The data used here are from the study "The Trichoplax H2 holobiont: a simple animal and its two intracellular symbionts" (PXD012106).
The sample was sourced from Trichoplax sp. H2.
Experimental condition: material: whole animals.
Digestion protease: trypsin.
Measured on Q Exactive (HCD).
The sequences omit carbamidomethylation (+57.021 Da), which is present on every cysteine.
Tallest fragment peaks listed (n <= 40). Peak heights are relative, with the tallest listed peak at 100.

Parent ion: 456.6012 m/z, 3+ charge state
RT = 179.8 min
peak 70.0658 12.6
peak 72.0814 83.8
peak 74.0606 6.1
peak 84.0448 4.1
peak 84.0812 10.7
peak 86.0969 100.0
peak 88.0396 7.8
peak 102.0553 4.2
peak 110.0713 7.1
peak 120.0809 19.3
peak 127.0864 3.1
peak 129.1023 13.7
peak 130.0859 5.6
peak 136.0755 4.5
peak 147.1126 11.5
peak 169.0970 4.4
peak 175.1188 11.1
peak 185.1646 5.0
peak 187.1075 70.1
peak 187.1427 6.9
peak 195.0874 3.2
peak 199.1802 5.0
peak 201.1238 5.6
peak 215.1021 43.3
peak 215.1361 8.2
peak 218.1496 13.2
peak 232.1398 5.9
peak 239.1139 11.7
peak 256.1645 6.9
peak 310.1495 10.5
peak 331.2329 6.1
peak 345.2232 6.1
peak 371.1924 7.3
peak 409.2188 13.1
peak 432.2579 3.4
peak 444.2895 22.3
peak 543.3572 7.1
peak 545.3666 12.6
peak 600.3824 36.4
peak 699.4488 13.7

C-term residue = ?
K, lysine.

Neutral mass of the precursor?
1366.782 Da. Working: subtract the proton mass 1.00728 from the m/z, then multiply by 3.

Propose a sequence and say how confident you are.
THAVVSDLTLLAK
Posterior probability: 0.99
Runners-up: none in contention

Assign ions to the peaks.
imm. V at 72.0814, y1++ at 74.0606, imm. K-NH3 at 84.0812, imm. L/I at 86.0969, imm. D at 88.0396, imm. H at 110.0713, y1-H2O at 129.1023, y1-NH3 at 130.0859, y1 at 147.1126, VS-H2O internal at 169.0970, VS internal at 187.1075, y2-NH3 at 201.1238, y2 at 218.1496, b2 at 239.1139, b3 at 310.1495, y3 at 331.2329, b4 at 409.2188, y5 at 545.3666
Looks chimeric with: DVVGVVIGR (2+, m/z 457.28): y1 at 175.1188, b2 at 215.1021, y2 at 232.1398, y3 at 345.2232, b4 at 371.1924, y4 at 444.2895, y5 at 543.3572, y6 at 600.3824, y7 at 699.4488